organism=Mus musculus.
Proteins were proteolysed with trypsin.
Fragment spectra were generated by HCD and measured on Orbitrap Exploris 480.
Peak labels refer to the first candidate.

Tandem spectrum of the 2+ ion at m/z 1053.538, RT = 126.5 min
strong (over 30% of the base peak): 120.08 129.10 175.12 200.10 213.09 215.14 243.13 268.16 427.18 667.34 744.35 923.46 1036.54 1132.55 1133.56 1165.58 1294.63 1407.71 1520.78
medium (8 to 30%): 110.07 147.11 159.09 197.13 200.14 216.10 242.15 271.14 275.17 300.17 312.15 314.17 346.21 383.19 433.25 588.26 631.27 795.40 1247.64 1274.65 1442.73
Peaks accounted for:
147.11,y1 +K
346.21,y3 +QA
433.25,y4 +S
667.34,y6 +SF
795.40,y7 +Q
923.46,y8 +Q
1036.54,y9 +L
1165.58,y10 +E
1294.63,y11 +E
1407.71,y12 +L
1520.78,y13 +L
200.10,b2 +AQ
271.14,b3 +A
129.10,y1-H2O
200.14,y2-H2O
120.08,Imm-F
Putative peptide: AQASEVLLEELQQSFSQAK
Certainty: 0.99
PTMs: none
Elemental formula: C91H148N24O33
Matched intensity: 45%
Bonds covered: 13 of 18
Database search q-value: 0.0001
Species: Mus musculus
Stretches of unproven order: A1-Q2, S4-V6, S14-F15, Q17-A18